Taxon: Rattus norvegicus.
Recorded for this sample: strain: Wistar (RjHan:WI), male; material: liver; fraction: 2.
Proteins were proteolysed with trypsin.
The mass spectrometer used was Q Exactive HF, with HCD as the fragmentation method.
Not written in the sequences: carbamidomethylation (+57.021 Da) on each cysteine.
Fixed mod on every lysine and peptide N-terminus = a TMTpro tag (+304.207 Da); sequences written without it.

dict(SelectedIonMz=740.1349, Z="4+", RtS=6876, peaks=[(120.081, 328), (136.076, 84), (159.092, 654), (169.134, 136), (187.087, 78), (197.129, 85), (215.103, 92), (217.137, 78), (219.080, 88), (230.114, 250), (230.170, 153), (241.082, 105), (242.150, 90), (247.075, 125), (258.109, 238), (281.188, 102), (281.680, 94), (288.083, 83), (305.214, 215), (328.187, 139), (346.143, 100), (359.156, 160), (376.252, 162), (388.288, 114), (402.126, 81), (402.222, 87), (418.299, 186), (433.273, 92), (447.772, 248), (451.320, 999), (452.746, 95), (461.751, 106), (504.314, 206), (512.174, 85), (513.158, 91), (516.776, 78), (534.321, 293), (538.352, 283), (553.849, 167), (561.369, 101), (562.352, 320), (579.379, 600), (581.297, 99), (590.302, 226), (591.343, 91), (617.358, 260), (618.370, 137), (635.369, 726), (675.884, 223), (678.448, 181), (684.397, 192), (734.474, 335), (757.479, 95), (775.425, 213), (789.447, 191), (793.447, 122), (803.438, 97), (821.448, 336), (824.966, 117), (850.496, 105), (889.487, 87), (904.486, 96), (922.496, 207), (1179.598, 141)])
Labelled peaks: 451.320: y1 | 579.379: y2 | 678.448: y3 | 850.496: y5 | 376.252: b1 | 433.273: b2 | 534.321: b3 | 635.369: b4 | 821.448: b5 | 922.496: b6 | 1179.598: b8 | 561.369: y2-H2O | 562.352: y2-NH3 | 281.680: y2-NH3(2+) | 617.358: b4-H2O | 803.438: b5-H2O | 904.486: b6-H2O | 215.103: int VD | 219.080: int DM-CO | 230.114: int TQ | 242.150: int IQ | 247.075: int DM | 258.109: int QE | 288.083: int DGD | 328.187: int IVD | 346.143: int VDM | 359.156: int TQE | 402.126: int NDGD | 159.092: imm W | 305.214: cleaved tag
Plausible peptides:
#1 AGTTWTQEIVDMIQNDGDVQK - 0.99
Chemical formula: C115[13C]14H207N29[15N]4O43S
Monoisotopic mass: 2956.5097 Da
Precursor error: +0.3 ppm
Bonds covered: 11 of 20
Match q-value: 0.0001
Neutral mass: 2956.510 Da